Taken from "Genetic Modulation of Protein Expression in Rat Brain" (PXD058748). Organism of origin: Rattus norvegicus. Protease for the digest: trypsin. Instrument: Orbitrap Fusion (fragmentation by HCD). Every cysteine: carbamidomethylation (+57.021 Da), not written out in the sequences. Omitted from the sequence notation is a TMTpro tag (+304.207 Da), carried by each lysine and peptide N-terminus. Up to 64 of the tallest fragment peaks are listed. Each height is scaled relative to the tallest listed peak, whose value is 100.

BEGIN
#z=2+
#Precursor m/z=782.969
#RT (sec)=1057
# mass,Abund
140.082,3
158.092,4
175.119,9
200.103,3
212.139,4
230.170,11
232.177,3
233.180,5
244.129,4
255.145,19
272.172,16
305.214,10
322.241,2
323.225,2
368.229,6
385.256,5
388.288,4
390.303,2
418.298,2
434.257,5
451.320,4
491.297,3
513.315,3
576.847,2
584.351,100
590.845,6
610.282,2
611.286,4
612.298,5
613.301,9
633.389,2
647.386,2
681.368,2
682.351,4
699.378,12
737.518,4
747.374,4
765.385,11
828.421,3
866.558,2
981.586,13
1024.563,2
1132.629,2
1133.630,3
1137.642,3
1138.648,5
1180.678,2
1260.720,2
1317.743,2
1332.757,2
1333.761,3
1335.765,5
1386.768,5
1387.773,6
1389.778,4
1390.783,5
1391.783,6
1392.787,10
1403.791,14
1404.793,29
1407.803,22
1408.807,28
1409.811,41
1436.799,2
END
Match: KEDAQLPR
Match confidence: very high, 99%
Competing matches: nothing close
Elemental formula: C56[13C]14H119N15[15N]4O20 | Calculated mass: 1563.9230 Da | From protein: Small ArfGAP2 (Smap2, A0A8J8XM71) | Position in protein: 178-185 | Species: Rattus norvegicus | Precursor neutral mass: 1563.923 Da
What each peak is: y1-17 at 158.092, y1 at 175.119, int. AQ at 200.103, y2-17 at 255.145, y2 at 272.172, tag ion at 305.214, y3-17 at 368.229, y3 at 385.256, y4 at 513.315, y5 at 584.351, b5^2+ at 590.845, b6^2+ at 647.386, y6-18 at 681.368, y6-17 at 682.351, y6 at 699.378, b1 at 737.518, y7 at 828.421, b2 at 866.558, b3 at 981.586, b5 at 1180.678